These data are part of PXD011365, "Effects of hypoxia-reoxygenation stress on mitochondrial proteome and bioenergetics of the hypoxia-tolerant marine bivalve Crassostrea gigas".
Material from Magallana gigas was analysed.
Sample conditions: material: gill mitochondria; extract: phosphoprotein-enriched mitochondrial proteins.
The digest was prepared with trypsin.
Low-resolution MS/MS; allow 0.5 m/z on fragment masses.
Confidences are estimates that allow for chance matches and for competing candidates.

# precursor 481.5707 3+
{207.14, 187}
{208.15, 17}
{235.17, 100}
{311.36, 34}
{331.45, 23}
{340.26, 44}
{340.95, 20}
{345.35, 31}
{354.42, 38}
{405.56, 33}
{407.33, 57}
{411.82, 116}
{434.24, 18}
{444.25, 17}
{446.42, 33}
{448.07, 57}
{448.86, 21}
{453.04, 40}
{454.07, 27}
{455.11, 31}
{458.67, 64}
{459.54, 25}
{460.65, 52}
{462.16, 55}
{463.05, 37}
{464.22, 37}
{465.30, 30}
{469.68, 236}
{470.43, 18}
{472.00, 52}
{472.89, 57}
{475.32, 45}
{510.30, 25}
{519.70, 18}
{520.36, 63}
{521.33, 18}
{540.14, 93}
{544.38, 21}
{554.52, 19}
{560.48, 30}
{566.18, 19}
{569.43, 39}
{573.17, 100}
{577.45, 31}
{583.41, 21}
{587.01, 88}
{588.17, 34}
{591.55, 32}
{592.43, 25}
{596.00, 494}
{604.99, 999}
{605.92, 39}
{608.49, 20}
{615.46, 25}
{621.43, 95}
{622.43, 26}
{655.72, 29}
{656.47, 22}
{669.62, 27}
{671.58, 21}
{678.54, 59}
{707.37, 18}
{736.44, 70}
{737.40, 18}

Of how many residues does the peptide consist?
The peptide is 12 residues long.

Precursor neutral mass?
1441.690 Da. Working: subtract the proton mass 1.00728 from the m/z, then multiply by 3.

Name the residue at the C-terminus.
That is lysine (K).

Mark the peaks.
407.33 y3+
520.36 y4+
621.43 y5+
736.44 y6+
569.43 y9++
604.99 y10++
235.17 b2+
544.38 b5+
707.37 b6+
411.82 b7++
596.00 y10-H2O++
207.14 a2+
521.33 y4+ isotope
622.43 y5+ isotope
737.40 y6+ isotope

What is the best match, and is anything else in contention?
SFAHTYDTIM(ox)LK (prob. 0.99)

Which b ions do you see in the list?
b2, b5, b6 and b7.

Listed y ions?
y3, y4, y5, y6, y9 and y10.